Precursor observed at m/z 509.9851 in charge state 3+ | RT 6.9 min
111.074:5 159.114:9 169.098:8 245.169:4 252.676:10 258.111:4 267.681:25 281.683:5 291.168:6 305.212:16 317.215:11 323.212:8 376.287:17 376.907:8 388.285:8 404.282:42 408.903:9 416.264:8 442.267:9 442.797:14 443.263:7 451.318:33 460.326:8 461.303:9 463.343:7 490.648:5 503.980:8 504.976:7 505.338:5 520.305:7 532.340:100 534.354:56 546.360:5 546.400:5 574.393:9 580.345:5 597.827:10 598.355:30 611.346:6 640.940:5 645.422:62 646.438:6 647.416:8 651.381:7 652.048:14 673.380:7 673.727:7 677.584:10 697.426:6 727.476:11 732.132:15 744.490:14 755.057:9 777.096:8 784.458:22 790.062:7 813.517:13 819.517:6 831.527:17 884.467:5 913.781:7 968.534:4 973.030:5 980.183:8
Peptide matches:
  [+304.2071]-VQLVSVM[+15.9949]K[+304.2071] | very high
Calculated mass: 1526.9351 Da; Mass error: -1.1 ppm; Share of listed intensity explained: 56%; Bond coverage: 7 of 7; Organism: Homo sapiens; Residues whose order the peaks leave open: none
Fragment assignments: 291.168: y_2-NH3++ | 305.212: cleaved tag | 376.287: a_1 | 404.282: b_1 | 442.267: y_5++ | 451.318: y_1 | 503.980: p-H2O+++ | 532.340: b_2 | 534.354: y_2-CH4SO | 580.345: y_2-H2O | 598.355: y_2 | 645.422: b_3 | 697.426: y_3 | 727.476: b_4-NH3 | 744.490: b_4 | 784.458: y_4 | 813.517: b_5-H2O | 831.527: b_5

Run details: Organism of origin: Homo sapiens. Recorded for this sample: run type: fraction series; material: spinal cord tissue; extract: high-pH reversed-phase peptide fraction; fraction: 28. Protein digestion was performed with trypsin. Spectra from Orbitrap Astral, fragmentation method HCD.